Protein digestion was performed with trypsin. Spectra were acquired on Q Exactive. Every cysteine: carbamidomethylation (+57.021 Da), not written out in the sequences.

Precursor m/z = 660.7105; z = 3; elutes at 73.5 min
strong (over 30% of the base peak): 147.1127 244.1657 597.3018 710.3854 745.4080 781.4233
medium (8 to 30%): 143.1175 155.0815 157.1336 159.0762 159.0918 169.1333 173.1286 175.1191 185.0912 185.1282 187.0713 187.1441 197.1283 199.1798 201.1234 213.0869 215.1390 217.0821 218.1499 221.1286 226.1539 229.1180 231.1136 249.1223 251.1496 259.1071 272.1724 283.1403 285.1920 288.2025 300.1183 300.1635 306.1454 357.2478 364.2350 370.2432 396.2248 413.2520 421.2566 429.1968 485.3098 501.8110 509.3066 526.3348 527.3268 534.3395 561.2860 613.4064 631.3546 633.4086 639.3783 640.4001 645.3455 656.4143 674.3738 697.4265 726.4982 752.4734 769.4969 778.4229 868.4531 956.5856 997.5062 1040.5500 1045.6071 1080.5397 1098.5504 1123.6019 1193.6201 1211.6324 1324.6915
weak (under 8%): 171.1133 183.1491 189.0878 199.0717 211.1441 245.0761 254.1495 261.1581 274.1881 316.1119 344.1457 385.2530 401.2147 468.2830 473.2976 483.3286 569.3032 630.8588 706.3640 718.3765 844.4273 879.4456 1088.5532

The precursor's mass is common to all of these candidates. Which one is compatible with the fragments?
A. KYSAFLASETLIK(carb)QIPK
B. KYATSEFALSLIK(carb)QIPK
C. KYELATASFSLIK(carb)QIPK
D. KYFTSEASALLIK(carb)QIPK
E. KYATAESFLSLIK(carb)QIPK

Option: A; peptide: KYSAFLASETLIK(carb)QIPK. How many b and y ions does each candidate match? 15 for A, 10 for B, 11 for C, 10 for D and 10 for E.

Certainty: 90%
Peak assignments: y(1) at 147.11, y(2)-H2O at 226.15, y(2) at 244.17, SAF internal at 306.15, y(3) at 357.25, y(6)^2+ at 385.25, IK(carb)Q internal at 413.25, y(4)-NH3 at 468.28, y(4) at 485.31, LIK(carb)Q internal at 526.33, b(5) at 597.30, y(5)-NH3 at 639.38, y(5) at 656.41, b(6) at 710.39, y(6)-NH3 at 752.47, y(6) at 769.50, b(7) at 781.42, b(8) at 868.45, b(9) at 997.51, b(10)-H2O at 1080.54, b(10) at 1098.55, b(11)-H2O at 1193.62, b(11) at 1211.63, b(12) at 1324.69